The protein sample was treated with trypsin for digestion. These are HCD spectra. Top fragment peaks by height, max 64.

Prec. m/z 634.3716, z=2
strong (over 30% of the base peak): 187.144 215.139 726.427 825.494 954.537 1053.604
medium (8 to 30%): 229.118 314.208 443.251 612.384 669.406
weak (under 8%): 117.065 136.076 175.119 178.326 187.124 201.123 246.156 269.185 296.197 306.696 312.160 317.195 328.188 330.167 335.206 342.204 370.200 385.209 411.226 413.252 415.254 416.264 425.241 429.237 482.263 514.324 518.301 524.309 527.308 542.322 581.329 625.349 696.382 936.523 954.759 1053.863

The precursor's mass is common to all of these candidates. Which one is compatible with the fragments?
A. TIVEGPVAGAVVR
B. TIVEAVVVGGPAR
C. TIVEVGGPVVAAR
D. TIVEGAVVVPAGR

Option: C; peptide: TIVEVGGPVVAAR.

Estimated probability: 0.99
Labelled peaks:
* 175.119 = y1
* 246.156 = y2
* 317.195 = y3
* 416.264 = y4
* 612.384 = y6
* 306.696 = y6++
* 669.406 = y7
* 335.206 = y7++
* 726.427 = y8
* 825.494 = y9
* 413.252 = y9++
* 954.537 = y10
* 1053.604 = y11
* 527.308 = y11++
* 215.139 = b2
* 314.208 = b3
* 443.251 = b4
* 542.322 = b5
* 936.523 = y10-H2O
* 518.301 = y11-H2O++
* 296.197 = b3-H2O
* 425.241 = b4-H2O
* 524.309 = b5-H2O
* 581.329 = b6-H2O
* 187.144 = a2
* 415.254 = a4
* 514.324 = a5
* 201.123 = int. VE-CO
* 229.118 = int. VE
* 328.188 = int. VEV
* 342.204 = int. IVE
* 385.209 = int. VEVG